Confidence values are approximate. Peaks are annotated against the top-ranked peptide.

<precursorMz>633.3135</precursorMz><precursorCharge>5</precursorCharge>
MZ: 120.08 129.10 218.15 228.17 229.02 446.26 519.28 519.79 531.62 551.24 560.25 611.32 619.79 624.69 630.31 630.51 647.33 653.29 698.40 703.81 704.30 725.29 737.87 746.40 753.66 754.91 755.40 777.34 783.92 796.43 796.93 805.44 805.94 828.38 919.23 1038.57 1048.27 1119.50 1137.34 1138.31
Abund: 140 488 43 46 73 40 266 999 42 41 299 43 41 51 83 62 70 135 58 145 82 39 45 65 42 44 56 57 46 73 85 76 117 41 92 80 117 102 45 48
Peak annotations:
129.10  y1-H2O
560.25  y9^2
703.81  y12^2
120.08  Imm-F
653.29  y11^2
805.94  b17^2 iso1
1119.50  y9
796.93  b17-H2O^2 iso1
805.44  b17^2
796.43  b17-H2O^2
647.33  y5
746.40  b16-NH3^2
777.34  y13^2
755.40  b16^2 iso1
754.91  b16^2
Sequence: KASGPPKGPSRASSVTTFTGEPNTC[Carbamidomethyl]PRC[Carbamidomethyl]SK (prob. 0.60)
Neutral mass: 3161.531 Da

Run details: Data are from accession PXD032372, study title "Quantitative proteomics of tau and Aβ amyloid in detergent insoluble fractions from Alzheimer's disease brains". The material is from Homo sapiens. Recorded for this sample: material: frontal cortex; clinical group: Alzheimer's disease. The peptides result from digestion with Lys-N. Data were collected with HCD fragmentation on Orbitrap Eclipse.